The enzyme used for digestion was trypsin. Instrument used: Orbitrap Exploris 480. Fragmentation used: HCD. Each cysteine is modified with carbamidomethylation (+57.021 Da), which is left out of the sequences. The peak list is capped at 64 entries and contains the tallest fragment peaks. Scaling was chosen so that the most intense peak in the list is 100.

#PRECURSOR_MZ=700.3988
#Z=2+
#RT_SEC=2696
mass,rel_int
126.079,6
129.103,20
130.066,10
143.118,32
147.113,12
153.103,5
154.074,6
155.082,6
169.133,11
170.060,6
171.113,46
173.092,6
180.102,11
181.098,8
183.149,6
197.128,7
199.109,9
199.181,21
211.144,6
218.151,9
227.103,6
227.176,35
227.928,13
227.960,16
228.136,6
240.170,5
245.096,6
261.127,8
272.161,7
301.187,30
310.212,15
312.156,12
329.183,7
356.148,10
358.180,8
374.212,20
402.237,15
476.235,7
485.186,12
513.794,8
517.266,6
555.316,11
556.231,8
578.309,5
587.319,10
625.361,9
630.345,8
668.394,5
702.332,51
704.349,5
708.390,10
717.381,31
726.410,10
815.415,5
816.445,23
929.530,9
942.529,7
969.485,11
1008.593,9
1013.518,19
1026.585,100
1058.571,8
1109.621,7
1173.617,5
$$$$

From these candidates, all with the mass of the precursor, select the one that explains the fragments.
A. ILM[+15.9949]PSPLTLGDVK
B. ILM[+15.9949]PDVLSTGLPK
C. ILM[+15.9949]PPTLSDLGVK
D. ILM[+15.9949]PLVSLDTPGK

D fits best.

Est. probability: 99%
Peak labels:
m/z 147.113: y1
m/z 301.187: y3
m/z 402.237: y4
m/z 517.266: y5
m/z 630.345: y6
m/z 717.381: y7
m/z 816.445: y8
m/z 929.530: y9
m/z 1026.585: y10
m/z 513.794: y10^2
m/z 1173.617: y11
m/z 587.319: y11^2
m/z 227.176: b2
m/z 374.212: b3
m/z 129.103: y1-H2O
m/z 1109.621: y11-CH4SO
m/z 555.316: y11-CH4SO^2
m/z 578.309: y11-H2O^2
m/z 310.212: b3-CH4SO
m/z 199.181: a2
m/z 668.394: prec-CH4SO^2
m/z 358.180: int LM[+15.9949]P
m/z 625.361: int PLVSLD